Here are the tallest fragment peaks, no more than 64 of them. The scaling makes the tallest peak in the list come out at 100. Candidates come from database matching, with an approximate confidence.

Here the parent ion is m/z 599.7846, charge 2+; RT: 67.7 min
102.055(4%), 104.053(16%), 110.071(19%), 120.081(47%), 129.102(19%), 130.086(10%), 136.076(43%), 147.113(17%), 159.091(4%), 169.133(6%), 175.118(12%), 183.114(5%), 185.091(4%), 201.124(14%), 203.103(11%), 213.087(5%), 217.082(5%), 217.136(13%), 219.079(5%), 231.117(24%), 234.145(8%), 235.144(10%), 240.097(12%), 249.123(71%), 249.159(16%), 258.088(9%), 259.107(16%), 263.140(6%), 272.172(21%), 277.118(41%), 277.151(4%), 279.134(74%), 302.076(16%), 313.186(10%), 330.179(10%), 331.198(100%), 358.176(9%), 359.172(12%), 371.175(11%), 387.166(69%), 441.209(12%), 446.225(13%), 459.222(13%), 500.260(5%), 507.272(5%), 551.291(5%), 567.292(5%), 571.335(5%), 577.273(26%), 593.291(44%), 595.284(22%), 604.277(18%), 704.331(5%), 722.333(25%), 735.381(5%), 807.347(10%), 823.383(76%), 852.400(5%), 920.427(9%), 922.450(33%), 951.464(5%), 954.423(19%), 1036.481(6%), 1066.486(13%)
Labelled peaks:
- 102.055: a1
- 120.081: immonium F
- 129.102: y1-H2O
- 130.086: y1-NH3
- 147.113: y1
- 183.114: int(VT-H2O)
- 185.091: int(PS)
- 201.124: int(VT)
- 213.087: int(DP)
- 234.145: y2
- 249.123: a2
- 259.107: b2-H2O
- 277.118: b2
- 313.186: y3-H2O
- 331.198: y3
- 358.176: b3-H2O
- 446.225: y4
- 459.222: b4-H2O
- 593.291: y5
- 704.331: y6-H2O
- 722.333: y6
- 823.383: y7
- 922.450: y8
Suggested sequence: EFVTEFDPSK
Probability: 99%
Calculated mass: 1197.5554 Da
Precursor mass error: -0.6 ppm
Share of listed intensity explained: 49%
Backbone bonds with an ion: 8 of 9
Precursor neutral mass: 1197.555 Da
Stretches of unproven order: E1-F2

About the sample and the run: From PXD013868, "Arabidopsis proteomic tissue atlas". Sample origin: Arabidopsis thaliana. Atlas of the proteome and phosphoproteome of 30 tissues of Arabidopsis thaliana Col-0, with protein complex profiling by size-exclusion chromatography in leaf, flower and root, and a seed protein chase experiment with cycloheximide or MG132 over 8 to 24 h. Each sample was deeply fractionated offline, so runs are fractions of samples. Recorded for this sample: strain: Columbia-0; genotype: wild type. The proteins were cleaved with trypsin. Mass spectrometer Q Exactive HF, fragmentation HCD.